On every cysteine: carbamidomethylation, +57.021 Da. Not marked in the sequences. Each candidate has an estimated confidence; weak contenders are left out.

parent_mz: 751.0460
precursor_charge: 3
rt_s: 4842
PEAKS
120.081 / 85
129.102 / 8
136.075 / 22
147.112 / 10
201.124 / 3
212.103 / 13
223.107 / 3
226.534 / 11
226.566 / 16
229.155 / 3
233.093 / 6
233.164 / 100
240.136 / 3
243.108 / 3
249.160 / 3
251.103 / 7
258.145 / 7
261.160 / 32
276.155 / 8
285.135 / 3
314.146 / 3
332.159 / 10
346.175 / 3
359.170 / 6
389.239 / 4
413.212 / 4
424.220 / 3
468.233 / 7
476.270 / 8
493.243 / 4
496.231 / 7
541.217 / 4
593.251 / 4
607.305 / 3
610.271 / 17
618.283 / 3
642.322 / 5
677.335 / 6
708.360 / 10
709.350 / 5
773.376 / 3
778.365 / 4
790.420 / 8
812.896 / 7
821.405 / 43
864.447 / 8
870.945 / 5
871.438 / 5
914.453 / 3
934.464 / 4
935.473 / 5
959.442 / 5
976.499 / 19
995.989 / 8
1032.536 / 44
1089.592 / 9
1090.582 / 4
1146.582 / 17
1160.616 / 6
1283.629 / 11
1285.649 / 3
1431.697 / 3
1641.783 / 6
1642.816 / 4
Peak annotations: 147.112 [y1 +K]; 276.155 [y2 +E]; 389.239 [y3 +L]; 476.270 [y4 +S]; 607.305 [y5 +M]; 708.360 [y6 +T]; 864.447 [y8 +GV]; 935.473 [y9 +A]; 1032.536 [y10 +P]; 1146.582 [y11 +N]; 1283.629 [y12 +H]; 642.322 [y12++]; 1641.783 [y15 +PNF]; 870.945 [y16++ +V]; 914.453 [y17++ +S]; 995.989 [y18++ +Y]; 261.160 [b2 +FI]; 424.220 [b3 +Y]; 821.405 [b7]; 129.102 [y1-H2O]; 258.145 [y2-H2O]; 346.175 [y6-NH3++]; 812.896 [y15-NH3++]; 493.243 [b4-H2O]; 233.164 [a2]; 201.124 [int VT]; 212.103 [int PN]; 223.107 [int YS-CO]; 233.093 [int TM]; 251.103 [int YS]; 285.135 [int FH]; 359.170 [int PNF]; 496.231 [int PNFH]; 610.271 [int PNFHN]; 120.081 [immonium F]; 136.075 [immonium Y]
Shortlist: {"FIYSVPNFHNPAGVTMSLEK": 0.99}
Precursor error: +0.8 ppm
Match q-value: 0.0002
Protein: PLP-dependent aminotransferase family protein (CBS1_01045, A0ABX5QUP2)
Taxon: Fervidobacterium changbaicum
Order not fixed by the main ion series: F1-I2, P6-N7, G13-V14

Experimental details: The sample derives from Fervidobacterium changbaicum. The sample: strain: CBS-1; genome: CP026721. Protease used: trypsin. Instrument of acquisition: Orbitrap Exploris 480.